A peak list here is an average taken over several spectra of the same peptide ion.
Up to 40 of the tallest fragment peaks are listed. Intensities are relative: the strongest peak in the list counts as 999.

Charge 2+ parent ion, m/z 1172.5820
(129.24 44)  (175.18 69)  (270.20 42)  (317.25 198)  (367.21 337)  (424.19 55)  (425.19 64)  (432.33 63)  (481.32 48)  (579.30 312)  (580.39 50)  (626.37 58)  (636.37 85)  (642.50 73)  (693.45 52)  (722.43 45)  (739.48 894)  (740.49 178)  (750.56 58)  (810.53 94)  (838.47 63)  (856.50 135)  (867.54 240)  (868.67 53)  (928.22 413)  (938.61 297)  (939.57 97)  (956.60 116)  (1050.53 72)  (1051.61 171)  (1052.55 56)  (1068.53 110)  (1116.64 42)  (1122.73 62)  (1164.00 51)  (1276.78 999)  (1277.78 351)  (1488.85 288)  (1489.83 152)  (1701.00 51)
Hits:
1. FLDGGPGPDPDPGAIAGAPPIDAAR: near certain
Chemical formula: C104H158N28O34; Calculated mass: 2343.1495 Da; Cleavages seen: 15 of 24; Order not shown by the fragments: F1-G4, P6-G7, P8-D9, P10-D11, P12-G13, P20-I21
Annotation:
| m/z | ion |
|---|---|
| 1276.78 | y14 |
| 739.48 | y7 |
| 928.22 | y20²⁺ |
| 1277.78 | y14+i |
| 938.61 | y10 |
| 1488.85 | y16 |
| 867.54 | y9 |
| 317.25 | y3 |
| 740.49 | y7+i |
| 1051.61 | y11 |
| 1489.83 | y16+i |
| 856.50 | b9 |
| 956.60 | y21²⁺ |
| 1068.53 | b11 |
| 939.57 | y10+i |
| 810.53 | y8 |
| 642.50 | y6 |
| 1050.53 | b11-H2O |
| 175.18 | y1 |
| 838.47 | b9-H2O |
| 432.33 | y4 |
| 1122.73 | y12 |
| 626.37 | b7-H2O |
| 1052.55 | y11+i |
| 868.67 | y9+i |
| 1701.00 | y18 |
| 722.43 | y7-NH3 |

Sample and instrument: This one is from Zea mays. Fragmentation type: HCD. The fragment scans are low resolution (about ±0.5 m/z).